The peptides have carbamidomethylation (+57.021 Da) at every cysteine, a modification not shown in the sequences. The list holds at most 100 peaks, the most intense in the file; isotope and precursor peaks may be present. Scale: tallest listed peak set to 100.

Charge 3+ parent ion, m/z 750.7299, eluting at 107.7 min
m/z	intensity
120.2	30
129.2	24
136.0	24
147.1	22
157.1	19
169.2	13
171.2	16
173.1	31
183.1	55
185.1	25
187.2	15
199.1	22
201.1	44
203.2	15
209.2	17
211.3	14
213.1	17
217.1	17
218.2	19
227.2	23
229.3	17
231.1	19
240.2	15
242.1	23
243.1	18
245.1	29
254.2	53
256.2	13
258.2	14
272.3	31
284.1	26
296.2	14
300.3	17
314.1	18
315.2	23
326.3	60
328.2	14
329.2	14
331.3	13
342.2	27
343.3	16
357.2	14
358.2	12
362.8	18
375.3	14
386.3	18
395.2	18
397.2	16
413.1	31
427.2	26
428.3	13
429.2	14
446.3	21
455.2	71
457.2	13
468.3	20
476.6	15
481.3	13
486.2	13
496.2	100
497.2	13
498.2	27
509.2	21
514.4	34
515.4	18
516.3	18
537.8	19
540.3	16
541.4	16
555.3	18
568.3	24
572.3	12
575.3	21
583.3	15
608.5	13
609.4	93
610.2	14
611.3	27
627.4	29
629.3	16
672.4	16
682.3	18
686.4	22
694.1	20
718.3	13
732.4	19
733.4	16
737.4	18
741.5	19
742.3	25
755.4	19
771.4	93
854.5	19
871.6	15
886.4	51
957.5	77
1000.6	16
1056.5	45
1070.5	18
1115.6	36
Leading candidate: [+42.0106]-IADATLPLDELVADPVEAVEK, probability 55%; or another sequence or form, probability 45%
Measured neutral mass: 2249.168 Da
Explained peaks: y1 at 147.1, a2 at 199.1, b2 at 227.2, a3 or b6 2+ at 314.1, b3 at 342.2, y3 at 375.3, b4-H2O at 395.2, b4 at 413.1, y4 at 446.3, b5-H2O at 496.2, b5-H2O iso1 at 497.2, b5 at 514.4, b10 2+ at 541.4, y5 at 575.3, b6-H2O at 609.4, b6-H2O iso1 at 610.2, b6 at 627.4, y7 at 771.4, y8 at 886.4, y9 at 957.5, y10 at 1056.5

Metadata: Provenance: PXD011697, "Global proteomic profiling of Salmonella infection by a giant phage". Recorded for this sample: organism: Salmonella enterica serovar Typhimurium; material: cells; medium: M9CA medium with glucose. The digestion used trypsin. The spectra were recorded on Orbitrap Fusion Lumos. MS2 resolution: low (0.5 m/z tolerance).